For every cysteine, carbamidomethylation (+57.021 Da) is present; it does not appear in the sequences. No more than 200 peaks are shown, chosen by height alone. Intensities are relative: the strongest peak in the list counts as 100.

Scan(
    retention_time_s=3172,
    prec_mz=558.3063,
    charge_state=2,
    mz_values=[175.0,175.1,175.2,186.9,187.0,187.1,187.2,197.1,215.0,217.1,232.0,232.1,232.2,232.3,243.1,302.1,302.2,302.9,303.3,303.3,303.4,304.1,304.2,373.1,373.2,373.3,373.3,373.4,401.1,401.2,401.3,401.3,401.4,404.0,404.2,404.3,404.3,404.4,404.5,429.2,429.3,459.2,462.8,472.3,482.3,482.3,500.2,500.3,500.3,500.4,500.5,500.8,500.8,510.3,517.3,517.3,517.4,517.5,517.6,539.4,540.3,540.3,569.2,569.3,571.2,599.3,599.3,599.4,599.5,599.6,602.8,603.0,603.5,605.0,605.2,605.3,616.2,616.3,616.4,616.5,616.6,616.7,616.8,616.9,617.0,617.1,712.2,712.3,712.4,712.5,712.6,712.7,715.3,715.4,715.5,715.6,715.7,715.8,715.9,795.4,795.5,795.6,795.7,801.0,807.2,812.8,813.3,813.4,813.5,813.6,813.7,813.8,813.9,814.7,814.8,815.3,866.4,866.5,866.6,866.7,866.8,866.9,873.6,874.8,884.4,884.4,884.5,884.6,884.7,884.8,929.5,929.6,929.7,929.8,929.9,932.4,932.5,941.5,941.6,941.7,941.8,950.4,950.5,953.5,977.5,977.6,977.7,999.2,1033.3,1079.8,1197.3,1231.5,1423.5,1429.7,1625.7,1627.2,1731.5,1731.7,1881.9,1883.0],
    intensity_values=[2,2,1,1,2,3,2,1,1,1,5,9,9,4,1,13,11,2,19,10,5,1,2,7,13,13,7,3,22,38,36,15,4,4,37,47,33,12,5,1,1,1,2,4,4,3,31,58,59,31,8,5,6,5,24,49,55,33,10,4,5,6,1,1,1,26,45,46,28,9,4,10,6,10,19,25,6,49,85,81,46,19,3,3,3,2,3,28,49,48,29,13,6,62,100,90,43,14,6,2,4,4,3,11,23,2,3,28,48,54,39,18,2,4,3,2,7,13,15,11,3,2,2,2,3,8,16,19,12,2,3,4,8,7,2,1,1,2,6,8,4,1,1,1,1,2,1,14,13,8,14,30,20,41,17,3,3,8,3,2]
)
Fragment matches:
| m/z | ion |
|---|---|
| 175.1 | y1 |
| 187.1 | b2 |
| 232.1 | y2 |
| 302.1 | b3 |
| 303.3 | y3 |
| 373.3 | a4 |
| 401.2 | b4 |
| 404.3 | y4 |
| 472.3 | a5 |
| 482.3 | b5-H2O |
| 500.3 | b5 |
| 500.8 | y10++ |
| 517.4 | y5 |
| 599.4 | b6 |
| 616.4 | y6 |
| 712.4 | b7 |
| 715.5 | y7 |
| 795.5 | b8-H2O |
| 813.6 | b8 |
| 866.6 | b9-H2O |
| 884.6 | b9 |
| 929.7 | y9 |
| 941.7 | b10 |
Putative peptide: DADVVVITAGR [0.99]
Modifications: none
Chemical formula: C47H82N14O17
Intensity explained: 27%
Cleavages seen: 10 of 10
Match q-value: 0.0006
Observed mass: 1114.598 Da

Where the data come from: The study covers Mycoplasmoides genitalium G37 and Mycoplasma mycoides subsp. capri str. GM12. Conditions of this sample: strain: JCVI-Syn3A; material: membrane-enriched cell fraction; genotype: synthetic minimal genome; medium: SP4 medium with 3 mg/mL maltose; time: stationary phase; extract: trypsin/Lys-C digest, C18 cleanup. Digestion was done with trypsin. MS used: LTQ Orbitrap Velos Pro. Low-resolution MS/MS; allow 0.5 m/z on fragment masses.